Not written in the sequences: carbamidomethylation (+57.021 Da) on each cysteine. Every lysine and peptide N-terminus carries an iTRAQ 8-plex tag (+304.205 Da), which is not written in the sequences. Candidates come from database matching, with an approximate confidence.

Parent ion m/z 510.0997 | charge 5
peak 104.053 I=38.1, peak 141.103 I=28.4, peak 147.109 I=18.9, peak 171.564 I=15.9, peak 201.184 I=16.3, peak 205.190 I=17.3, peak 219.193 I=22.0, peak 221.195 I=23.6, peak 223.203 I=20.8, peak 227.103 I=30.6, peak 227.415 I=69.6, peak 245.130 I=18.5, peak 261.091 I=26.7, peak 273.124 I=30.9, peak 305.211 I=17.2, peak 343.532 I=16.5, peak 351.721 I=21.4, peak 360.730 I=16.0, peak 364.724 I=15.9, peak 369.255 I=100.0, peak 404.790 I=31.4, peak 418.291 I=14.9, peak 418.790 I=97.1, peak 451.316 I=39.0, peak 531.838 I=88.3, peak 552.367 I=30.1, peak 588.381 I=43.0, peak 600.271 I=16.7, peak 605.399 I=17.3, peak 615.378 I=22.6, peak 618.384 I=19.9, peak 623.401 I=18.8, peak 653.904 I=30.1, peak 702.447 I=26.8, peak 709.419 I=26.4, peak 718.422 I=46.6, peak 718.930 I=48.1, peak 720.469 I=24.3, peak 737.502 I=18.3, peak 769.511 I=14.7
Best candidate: KVPELMEMFLPATK
How sure: 0.99
Modifications: only the fixed ones | Formula: C96[13C]21H196N25[15N]3O29S2 | Theoretical neutral mass: 2545.4780 Da | Precursor mass error: -6.2 ppm | Share of listed intensity explained: 66% | Backbone bonds with an ion: 10 of 13 | Order taken from the database: P3-E4, M8-L10
Matched peaks: 451.316: y1, 552.367: y2, 623.401: y3, 360.730: y4²⁺, 737.502: b1, 369.255: b1²⁺, 418.790: b2²⁺, 531.838: b4²⁺, 588.381: b5²⁺, 653.904: b6²⁺, 718.422: b7²⁺, 605.399: y3-H2O, 702.447: y4-H2O, 351.721: y4-H2O²⁺, 709.419: b7-H2O²⁺, 227.103: int PE, 245.130: int LM, 261.091: int ME, 600.271: int PELME, 104.053: Imm-M, 305.211: whole tag, 718.930: b7²⁺+i

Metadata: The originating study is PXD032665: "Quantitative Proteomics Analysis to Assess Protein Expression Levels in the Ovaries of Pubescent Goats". This one is from Capra hircus. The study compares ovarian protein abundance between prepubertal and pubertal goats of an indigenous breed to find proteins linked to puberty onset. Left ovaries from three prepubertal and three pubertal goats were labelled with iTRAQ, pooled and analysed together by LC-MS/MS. Recorded for this sample: strain: Anhui white goat; material: ovary; itraq mix: prepubertal and pubertal ovaries. For digestion, trypsin was used. Instrument of acquisition: Q Exactive HF.